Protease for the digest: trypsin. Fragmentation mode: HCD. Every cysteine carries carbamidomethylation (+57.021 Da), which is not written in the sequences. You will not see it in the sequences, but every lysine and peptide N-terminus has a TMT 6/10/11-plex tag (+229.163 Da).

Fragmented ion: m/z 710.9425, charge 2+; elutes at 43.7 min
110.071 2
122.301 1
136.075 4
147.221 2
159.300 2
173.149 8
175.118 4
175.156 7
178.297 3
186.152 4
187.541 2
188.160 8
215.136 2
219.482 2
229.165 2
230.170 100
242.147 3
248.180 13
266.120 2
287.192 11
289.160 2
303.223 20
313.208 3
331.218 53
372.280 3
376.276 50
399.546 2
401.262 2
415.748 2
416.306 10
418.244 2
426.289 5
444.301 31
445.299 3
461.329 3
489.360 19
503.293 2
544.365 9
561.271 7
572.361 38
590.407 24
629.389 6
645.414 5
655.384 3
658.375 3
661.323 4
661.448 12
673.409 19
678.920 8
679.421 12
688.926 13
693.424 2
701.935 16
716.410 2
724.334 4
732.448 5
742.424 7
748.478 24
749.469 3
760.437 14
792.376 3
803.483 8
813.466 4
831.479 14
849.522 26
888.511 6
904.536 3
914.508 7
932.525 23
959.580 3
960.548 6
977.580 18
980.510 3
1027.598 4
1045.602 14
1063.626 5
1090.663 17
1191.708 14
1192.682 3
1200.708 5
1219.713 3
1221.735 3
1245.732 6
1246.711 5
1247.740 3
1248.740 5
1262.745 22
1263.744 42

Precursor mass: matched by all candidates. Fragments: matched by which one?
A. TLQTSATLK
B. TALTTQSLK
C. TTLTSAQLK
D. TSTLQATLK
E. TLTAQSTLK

Answer: A
b and y ions with a match: 16 for A, 6 for B, 6 for C, 11 for D and 10 for E.

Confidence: very high
Fragment ions: whole tag (230.17) | b_1 (331.22) | y_1 (376.28) | b_3 (572.36) | b_2 (444.30) | y_6 (849.52) | y_5 (748.48) | y_3 (590.41) | b_7 (932.53) | a_1 (303.22) | y_2 (489.36) | b_4 (673.41) | y_7 (977.58) | y_8 (1090.66) | precursor-H2O 2+ (701.94) | b_5 (760.44) | b_8 (1045.60) | b_6 (831.48) | y_4 (661.45) | a_2 (416.31) | a_3 (544.37) | a_6 (803.48) | b_7-H2O (914.51) | b_5-H2O (742.42) | y_7-NH3 (960.55) | a_4 (645.41) | b_2-H2O (426.29) | a_5 (732.45) | b_6-H2O (813.47) | b_8-H2O (1027.60) | a_7 (904.54) | y_7-H2O (959.58)